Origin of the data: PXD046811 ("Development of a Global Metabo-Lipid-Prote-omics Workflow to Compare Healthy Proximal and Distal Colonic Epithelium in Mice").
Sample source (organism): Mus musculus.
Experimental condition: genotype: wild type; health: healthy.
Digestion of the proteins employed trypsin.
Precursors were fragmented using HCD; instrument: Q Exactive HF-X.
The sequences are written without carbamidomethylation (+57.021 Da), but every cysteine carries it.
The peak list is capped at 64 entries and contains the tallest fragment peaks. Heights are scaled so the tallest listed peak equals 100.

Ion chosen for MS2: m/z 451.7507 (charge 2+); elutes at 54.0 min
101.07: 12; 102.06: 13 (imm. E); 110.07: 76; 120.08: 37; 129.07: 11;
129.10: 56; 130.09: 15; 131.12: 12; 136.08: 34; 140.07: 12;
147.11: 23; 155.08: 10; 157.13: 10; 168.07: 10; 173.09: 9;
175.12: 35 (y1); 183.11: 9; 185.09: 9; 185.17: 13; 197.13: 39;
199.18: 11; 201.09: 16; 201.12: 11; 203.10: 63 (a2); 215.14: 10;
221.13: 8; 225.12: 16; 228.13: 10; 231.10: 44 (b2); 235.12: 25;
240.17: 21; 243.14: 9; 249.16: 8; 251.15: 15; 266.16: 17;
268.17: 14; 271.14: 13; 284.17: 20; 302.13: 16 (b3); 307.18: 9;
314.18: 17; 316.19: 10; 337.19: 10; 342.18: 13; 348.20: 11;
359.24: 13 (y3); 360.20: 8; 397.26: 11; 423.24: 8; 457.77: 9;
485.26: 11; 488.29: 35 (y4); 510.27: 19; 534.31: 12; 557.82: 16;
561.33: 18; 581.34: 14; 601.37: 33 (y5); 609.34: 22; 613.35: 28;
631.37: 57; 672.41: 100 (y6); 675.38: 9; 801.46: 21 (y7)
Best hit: TEALEALR, very strong
Calculated mass: 901.4869 Da
Matched intensity: 29%
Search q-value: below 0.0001
Source protein: Golgin subfamily A member 5 (Golga5, Q9QYE6)